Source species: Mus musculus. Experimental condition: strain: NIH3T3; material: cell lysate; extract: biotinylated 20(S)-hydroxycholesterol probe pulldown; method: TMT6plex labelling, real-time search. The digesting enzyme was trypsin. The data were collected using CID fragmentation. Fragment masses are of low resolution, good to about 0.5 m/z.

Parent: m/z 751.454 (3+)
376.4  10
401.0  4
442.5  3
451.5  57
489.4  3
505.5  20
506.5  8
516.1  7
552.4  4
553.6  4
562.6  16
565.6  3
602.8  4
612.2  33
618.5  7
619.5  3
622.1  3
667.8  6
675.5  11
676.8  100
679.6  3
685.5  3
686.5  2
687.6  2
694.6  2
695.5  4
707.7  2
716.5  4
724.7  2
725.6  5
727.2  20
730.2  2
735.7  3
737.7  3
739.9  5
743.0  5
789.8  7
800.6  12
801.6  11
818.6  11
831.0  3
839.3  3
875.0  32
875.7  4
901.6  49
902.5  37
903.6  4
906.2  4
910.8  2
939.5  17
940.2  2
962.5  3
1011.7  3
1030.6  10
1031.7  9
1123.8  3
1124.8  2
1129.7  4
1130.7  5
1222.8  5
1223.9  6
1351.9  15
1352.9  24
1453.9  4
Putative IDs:
#1 DTIIK[+229.1629]PLLVEPEGLEK[+229.1629] (prob. 99%)
Mods: a TMT 6/10/11-plex tag on K5 and a TMT 6/10/11-plex tag on K16 | Theoretical neutral mass: 2251.3445 Da | Backbone bonds with an ion: 9 of 15 | Protein match: Alpha-2-macroglobulin (A2M, Q7SIH1) | Protein positions: 898-913 | Taxon: Bos taurus | Order not fixed by the main ion series: D1-K5, P6-L7, P11-E12
Annotation:
y1 376.4
y2 505.5
y3 618.5
y4 675.5
y6 901.6
y6++ 451.5
y7 1030.6
y8 1129.7
y9++ 622.1
y11++ 727.2
b5 800.6
b5++ 401.0
b8 1123.8
b8++ 562.6
b9 1222.8
b9++ 612.2
b10 1351.9
b10++ 676.8
b14++ 875.0
b15++ 939.5
y2 13C 506.5
y3 13C 619.5
b8 13C 1124.8